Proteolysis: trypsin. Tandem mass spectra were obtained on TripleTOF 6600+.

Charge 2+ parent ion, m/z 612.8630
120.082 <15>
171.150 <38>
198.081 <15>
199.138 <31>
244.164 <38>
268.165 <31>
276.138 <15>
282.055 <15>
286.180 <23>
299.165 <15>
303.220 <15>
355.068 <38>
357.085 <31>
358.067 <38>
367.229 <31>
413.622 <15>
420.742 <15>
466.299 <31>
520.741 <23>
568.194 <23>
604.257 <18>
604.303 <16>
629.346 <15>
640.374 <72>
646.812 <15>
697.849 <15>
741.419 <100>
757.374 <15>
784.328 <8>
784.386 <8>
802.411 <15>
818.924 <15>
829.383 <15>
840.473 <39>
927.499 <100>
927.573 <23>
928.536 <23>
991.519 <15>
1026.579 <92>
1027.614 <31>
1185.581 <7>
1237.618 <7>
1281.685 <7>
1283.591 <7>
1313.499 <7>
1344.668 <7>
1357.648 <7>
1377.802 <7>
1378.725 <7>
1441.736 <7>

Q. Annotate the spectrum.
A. y2 at 244.164 | y6 at 640.374 | y7 at 741.419 | y8 at 840.473 | y8^2 at 420.742 | y9 at 927.499 | y10 at 1026.579 | b4-18 at 367.229 | b5-18 at 466.299 | a2 at 171.150 | int GPI at 268.165

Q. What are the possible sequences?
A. {"VVVSVTGPIEPK": "99%"}

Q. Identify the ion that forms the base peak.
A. The annotation at m/z 927.499 is y9, which stands for the last 9 residues (SVTGPIEPK), charge 1+.

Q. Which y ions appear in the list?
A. y2, y6, y7, y8, y9 and y10.

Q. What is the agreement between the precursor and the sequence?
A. m/z (calc) = 612.8635; error = -0.9 ppm.